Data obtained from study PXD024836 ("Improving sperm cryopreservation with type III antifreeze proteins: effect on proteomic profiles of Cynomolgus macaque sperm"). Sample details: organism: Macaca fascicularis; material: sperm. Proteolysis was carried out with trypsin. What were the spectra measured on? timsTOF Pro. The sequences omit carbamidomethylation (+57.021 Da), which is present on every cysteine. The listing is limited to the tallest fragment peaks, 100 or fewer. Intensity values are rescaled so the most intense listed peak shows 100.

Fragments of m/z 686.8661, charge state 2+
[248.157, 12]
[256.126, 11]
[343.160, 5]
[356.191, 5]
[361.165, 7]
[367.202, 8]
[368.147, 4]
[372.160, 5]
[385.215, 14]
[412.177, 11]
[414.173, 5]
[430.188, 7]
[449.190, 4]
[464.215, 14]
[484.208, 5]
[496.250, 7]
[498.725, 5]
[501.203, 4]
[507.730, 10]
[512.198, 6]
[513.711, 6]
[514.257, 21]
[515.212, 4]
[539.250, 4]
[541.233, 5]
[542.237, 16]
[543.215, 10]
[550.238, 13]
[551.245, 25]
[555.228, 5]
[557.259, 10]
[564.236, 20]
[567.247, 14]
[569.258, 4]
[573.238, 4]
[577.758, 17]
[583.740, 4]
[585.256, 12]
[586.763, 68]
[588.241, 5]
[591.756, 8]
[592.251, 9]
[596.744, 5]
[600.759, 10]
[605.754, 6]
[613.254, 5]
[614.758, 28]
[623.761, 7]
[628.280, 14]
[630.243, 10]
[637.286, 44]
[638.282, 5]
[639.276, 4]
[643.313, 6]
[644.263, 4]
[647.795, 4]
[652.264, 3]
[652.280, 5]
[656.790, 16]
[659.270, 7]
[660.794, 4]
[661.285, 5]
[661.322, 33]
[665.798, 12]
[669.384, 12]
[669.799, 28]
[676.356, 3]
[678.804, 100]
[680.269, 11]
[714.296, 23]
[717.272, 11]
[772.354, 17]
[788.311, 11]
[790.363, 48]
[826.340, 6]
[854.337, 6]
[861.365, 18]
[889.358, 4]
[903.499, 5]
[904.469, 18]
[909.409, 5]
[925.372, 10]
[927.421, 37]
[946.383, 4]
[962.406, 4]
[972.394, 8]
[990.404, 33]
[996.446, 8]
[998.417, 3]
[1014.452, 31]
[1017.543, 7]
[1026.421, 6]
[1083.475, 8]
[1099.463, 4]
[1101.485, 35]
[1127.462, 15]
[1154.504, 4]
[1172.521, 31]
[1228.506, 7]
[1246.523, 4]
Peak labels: 676.356 [y6]; 904.469 [y8]; 1017.543 [y9]; 356.191 [b3]
ID: NQLIVESAENKK
Reliability: 0.90
PTMs: none | Molecular formula: C58H101N17O21 | Calculated mass: 1371.7358 Da | Mass error: -13.2 ppm | Matched intensity: 3% | Cleavages seen: 3 of 11 | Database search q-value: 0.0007 | Precursor neutral mass: 1371.718 Da